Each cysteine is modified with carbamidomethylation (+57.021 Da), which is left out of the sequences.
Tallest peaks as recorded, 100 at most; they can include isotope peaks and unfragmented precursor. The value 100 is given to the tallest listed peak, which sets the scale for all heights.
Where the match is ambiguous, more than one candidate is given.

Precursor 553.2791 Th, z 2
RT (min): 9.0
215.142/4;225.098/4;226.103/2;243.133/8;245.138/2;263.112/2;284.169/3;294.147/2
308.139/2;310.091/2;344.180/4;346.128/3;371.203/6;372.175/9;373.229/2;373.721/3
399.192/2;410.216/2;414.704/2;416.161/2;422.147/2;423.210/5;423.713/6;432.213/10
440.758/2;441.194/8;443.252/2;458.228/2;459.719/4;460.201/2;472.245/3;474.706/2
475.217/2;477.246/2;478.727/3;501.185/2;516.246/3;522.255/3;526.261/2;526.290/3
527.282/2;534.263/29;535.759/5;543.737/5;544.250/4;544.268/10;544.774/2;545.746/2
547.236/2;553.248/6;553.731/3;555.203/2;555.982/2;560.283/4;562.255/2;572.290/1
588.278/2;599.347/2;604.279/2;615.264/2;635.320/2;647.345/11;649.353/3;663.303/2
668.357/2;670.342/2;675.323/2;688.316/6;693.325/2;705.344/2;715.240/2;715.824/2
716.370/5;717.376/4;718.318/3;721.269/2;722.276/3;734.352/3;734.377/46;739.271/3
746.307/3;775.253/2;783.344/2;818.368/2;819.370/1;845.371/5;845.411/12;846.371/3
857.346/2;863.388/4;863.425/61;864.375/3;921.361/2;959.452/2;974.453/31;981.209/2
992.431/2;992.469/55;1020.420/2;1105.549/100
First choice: IEESLYSHK, near certain
Elemental formula: C49H76N12O17
Precursor error: -1.3 ppm
Intensity explained: 69%
Cleavages seen: 8 of 8
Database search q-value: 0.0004
Source protein: Transcriptional regulatory protein SIN3 (SIN3, P22579)
Location: 1029-1037
Taxon: Saccharomyces cerevisiae
Order taken from the database: none
Fragment annotation:
215.14: a2
225.10: SH internal
243.13: b2
284.17: y2
344.18: a3
371.20: y3
372.18: b3
423.21: y7-H2O 2+
432.21: y7 2+
441.19: b4-H2O
516.25: y4-H2O
534.26: y4
544.27: parent-H2O 2+
544.77: parent-H2O 2+ isotope
572.29: b5
647.35: y5
716.37: y6-H2O
717.38: y6-H2O isotope
734.38: y6
845.41: y7-H2O
863.43: y7
959.45: b8
974.45: y8-H2O
992.47: y8
1105.55: parent

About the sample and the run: Sample source (organism): Saccharomyces cerevisiae. Experimental condition: strain: BY4741; material: isolated vacuoles; genotype: wild type; time: stationary phase. The sample was digested using trypsin.